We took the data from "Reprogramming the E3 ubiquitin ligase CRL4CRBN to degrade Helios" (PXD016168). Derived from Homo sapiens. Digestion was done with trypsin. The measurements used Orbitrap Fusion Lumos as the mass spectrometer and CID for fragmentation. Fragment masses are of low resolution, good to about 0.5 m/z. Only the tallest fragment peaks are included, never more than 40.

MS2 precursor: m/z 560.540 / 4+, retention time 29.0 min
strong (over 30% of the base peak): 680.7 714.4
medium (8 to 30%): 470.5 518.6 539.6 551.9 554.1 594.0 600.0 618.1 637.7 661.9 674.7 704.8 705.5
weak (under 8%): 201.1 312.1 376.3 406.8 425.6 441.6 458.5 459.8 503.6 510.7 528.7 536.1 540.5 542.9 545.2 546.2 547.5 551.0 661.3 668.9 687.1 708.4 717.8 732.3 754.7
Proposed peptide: VTELEC(+57.02)VSSQANAVHTHK(+229.16), almost certain, 99%
Chemical formula: C91[13C]4H156N27[15N]O32S
Matched intensity: 62%
Bonds covered: 8 of 17
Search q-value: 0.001
Protein's organism: Homo sapiens
Fragment annotation: y16(3+) = 680.7, y17(3+) or b6-18 = 714.4, y15(3+) = 637.7, y14(3+) = 600.0, y8(2+) or b5-18 = 554.1, y7(2+) = 518.6, y11(3+) = 470.5, y11(2+) = 704.8, y9(2+) = 618.1, y10(2+) = 661.3, b2 = 201.1, b6 = 732.3, b3-18 = 312.1, y12(2+) = 754.7